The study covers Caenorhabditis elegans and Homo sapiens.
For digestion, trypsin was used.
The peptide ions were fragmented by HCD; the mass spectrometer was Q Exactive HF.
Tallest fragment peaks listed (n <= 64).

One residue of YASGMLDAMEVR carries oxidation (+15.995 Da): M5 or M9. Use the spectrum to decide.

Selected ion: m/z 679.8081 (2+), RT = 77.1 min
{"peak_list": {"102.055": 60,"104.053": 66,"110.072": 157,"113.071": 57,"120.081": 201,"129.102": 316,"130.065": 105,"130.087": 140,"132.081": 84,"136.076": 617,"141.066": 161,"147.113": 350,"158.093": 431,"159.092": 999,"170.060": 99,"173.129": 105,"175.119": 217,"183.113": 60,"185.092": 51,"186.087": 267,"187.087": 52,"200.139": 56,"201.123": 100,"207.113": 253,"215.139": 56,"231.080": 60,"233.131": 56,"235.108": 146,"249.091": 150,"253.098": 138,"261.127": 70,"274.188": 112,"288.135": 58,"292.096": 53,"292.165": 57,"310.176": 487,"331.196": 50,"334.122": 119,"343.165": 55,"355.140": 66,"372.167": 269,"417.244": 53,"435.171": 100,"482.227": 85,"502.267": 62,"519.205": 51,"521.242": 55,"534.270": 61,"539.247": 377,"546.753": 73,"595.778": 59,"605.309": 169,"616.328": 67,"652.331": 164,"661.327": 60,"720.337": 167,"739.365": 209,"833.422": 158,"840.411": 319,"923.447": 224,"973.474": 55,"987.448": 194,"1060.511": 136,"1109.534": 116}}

M5, not M9, is consistent with y5 at 605.309, y6 at 720.337 and y7 at 833.422. YASGM(ox)LDAMEVR, modified at M5.

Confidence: 99%
Peak identities:
immonium E 102.06
immonium M 104.05
immonium Y 136.08
y1-NH3 158.09
y1 175.12
a2 207.11
b2 235.11
y2 274.19
internal SGM(ox) 292.10
y4 534.27
y5 605.31
y6 720.34
y7 833.42
y9-CH4SO 973.47
y10-CH4SO 1060.51